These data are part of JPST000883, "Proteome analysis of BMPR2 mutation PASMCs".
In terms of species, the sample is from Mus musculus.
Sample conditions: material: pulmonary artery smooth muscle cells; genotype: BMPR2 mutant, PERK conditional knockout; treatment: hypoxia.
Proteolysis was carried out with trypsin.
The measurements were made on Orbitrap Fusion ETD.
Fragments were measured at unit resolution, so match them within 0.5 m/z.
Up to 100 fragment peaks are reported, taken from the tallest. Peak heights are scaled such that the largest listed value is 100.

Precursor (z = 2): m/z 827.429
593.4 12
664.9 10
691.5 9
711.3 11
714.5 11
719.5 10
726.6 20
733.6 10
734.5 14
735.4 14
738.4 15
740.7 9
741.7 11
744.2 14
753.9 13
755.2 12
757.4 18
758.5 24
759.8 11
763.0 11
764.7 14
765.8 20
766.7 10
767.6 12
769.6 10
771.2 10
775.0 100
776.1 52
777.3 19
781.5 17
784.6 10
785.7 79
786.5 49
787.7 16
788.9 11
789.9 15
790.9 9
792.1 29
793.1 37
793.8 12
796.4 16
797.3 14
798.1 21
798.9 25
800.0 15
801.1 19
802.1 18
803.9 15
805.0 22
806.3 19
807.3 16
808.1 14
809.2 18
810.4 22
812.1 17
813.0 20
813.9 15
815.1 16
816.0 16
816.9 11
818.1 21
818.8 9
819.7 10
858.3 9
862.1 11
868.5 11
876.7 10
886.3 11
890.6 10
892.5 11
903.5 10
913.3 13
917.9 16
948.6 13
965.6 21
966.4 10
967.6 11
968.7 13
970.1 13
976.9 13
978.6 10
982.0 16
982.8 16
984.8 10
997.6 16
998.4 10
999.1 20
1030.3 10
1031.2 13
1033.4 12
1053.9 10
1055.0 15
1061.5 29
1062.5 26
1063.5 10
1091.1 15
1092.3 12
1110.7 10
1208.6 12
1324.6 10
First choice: TTKDFPDDVVTFIR, good, 90%
Mods: none
Chemical formula: C75H116N18O24
Calculated monoisotopic mass: 1652.8410 Da
Share of listed intensity explained: 4%
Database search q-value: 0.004
Protein's organism: Mus musculus
Measured neutral mass: 1652.843 Da
Identified fragments:
  734.5 y6
  1061.5 y9
  1208.6 y10
  593.4 b5